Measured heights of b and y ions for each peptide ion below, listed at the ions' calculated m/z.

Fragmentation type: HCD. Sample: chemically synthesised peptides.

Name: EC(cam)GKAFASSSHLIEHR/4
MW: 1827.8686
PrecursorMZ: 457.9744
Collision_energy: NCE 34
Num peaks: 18
175.119 74 y1
312.178 82 y2
334.198 5 y5++
402.727 44 y6++
441.220 57 y3
446.243 24 y7++
452.234 6 y12+++
489.759 40 y8++
513.939 6 y14+++
533.275 89 y9++
554.305 100 y4
568.794 66 y10++
642.328 22 y11++
667.389 96 y5
677.847 28 y12++
804.448 19 y6
891.480 9 y7
978.512 7 y8

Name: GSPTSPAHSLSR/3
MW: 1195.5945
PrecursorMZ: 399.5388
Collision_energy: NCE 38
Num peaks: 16
145.061 21 b2
175.119 24 y1
242.114 1 b3
262.151 11 y2
300.167 62 y5++
335.685 16 y6++
375.235 13 y3
384.212 60 y7++
427.728 21 y8++
462.267 100 y4
478.251 4 y9++
599.326 57 y5
670.363 49 y6
767.416 61 y7
854.448 16 y8
955.496 13 y9

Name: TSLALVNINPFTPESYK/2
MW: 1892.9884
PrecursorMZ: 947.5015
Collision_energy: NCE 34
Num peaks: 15
147.113 15 y1
189.087 9 b2
302.171 23 b3
310.176 8 y2
373.208 41 b4
397.208 13 y3
486.292 16 b5
623.304 100 y5
724.351 18 y6
871.420 9 y7
968.472 64 y8
1082.515 42 y9
1195.599 10 y10
1309.642 33 y11
1408.711 19 y12

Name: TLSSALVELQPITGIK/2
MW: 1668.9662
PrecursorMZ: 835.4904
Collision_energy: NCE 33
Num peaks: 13
147.113 36 y1
215.139 57 b2
302.171 10 b3
418.266 40 y4
460.240 16 b5
573.324 13 b6
628.403 100 y6
756.461 21 y7
801.435 12 b8
869.545 16 y8
998.588 69 y9
1097.656 63 y10
1210.741 28 y11

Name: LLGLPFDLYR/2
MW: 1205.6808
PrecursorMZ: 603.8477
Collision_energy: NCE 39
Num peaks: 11
175.119 48 y1
227.175 58 b2
284.197 77 b3
338.182 6 y2
405.711 11 y6++
451.266 36 y3
566.293 13 y4
713.362 16 y5
810.414 100 y6
980.520 44 y8
1093.604 9 y9

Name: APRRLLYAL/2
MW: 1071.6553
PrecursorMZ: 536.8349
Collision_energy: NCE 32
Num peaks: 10
132.102 100 y1
203.139 100 y2
241.153 14 b4++
354.237 20 b6++
366.202 26 y3
435.769 54 b7++
471.288 88 b8++
481.299 25 b4
501.316 41 y8++
748.472 26 y6

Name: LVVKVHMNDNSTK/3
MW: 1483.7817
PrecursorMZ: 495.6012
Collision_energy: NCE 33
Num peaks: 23
147.113 17 y1
213.160 29 b2
248.160 9 y2
312.228 1 b3
335.193 6 y3
338.729 2 b6++
449.235 17 y4
473.706 38 y8++
518.784 2 b9++
523.240 26 y9++
564.262 8 y5
575.805 2 b10++
587.288 43 y10++
619.322 3 b11++
636.822 100 y11++
676.450 5 b6
678.305 27 y6
686.356 30 y12++
807.491 1 b7
809.346 40 y7
946.405 47 y8
1045.473 26 y9
1173.568 3 y10

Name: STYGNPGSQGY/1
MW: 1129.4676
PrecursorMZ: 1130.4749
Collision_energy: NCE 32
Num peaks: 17
182.081 4 y1
189.087 1 b2
239.103 1 y2
367.161 6 y3
409.172 6 b4
454.193 3 y4
511.215 2 y5
523.215 4 b5
608.267 100 y6
620.267 1 b6
677.289 2 b7
722.310 1 y7
764.321 2 b8
779.332 1 y8
892.380 1 b9
942.395 1 y9
949.401 1 b10

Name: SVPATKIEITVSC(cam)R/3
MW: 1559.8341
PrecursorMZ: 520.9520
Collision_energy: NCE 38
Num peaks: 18
175.119 26 y1
187.108 24 b2
261.129 2 y4++
311.652 1 y5++
335.150 9 y2
422.182 69 y3
521.250 69 y4
553.305 12 y9++
603.829 8 y10++
622.298 100 y5
639.348 9 y11++
687.874 10 y12++
735.382 49 y6
864.424 76 y7
977.508 58 y8
1105.603 9 y9
1206.651 7 y10
1277.688 3 y11

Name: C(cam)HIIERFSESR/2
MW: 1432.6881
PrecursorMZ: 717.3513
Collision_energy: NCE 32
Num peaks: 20
175.119 29 y1
262.151 100 y2
298.097 76 b2
391.194 7 y3
391.201 7 y6++
411.181 36 b3
478.226 3 y4
512.265 4 y8++
524.265 7 b4
568.807 5 y9++
625.294 15 y5
630.296 4 b10++
637.336 6 y10++
653.308 10 b5
781.395 8 y6
809.409 6 b6
1023.522 4 y8
1136.606 4 y9
1172.552 59 b9
1259.584 5 b10